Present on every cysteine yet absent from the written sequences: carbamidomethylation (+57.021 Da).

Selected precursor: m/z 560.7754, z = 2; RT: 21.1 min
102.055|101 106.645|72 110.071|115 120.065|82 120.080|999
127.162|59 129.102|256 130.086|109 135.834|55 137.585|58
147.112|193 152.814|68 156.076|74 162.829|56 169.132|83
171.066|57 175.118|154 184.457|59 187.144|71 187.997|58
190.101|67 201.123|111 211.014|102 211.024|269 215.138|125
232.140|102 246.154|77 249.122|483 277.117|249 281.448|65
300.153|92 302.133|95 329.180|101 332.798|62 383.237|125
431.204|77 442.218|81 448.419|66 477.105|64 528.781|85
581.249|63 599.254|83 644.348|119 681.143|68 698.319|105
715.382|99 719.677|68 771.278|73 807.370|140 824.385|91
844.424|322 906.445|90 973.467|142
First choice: FEEAFNHVK, probability 0.99
Mods: none
Calculated monoisotopic mass: 1119.5349 Da
Share of listed intensity explained: 49%
Cleavages seen: 6 of 8
From protein: Alanine--glyoxylate aminotransferase (LOC116300507, A0A6P8ICF4)
Residues: 385-393
Cleavage: one end was not made by the enzyme
Residues whose order the peaks leave open: F5-N6, H7-V8
Peak identities:
immonium E 102.06
immonium H 110.07
immonium F 120.08
y1-H2O 129.10
y1-NH3 130.09
y1 147.11
a2 249.12
b2 277.12
y3 383.24
y5 644.35
y6 715.38
y7 844.42
y8 973.47

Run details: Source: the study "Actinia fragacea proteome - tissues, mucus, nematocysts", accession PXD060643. The analysed material came from Actinia fragacea. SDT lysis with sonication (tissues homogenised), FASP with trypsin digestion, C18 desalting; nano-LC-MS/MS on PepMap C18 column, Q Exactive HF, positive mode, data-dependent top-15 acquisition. The sample: extract: SDT buffer protein extract, trypsin digest. Peptides were produced with trypsin as the protease. The instrument used was Q Exactive HF.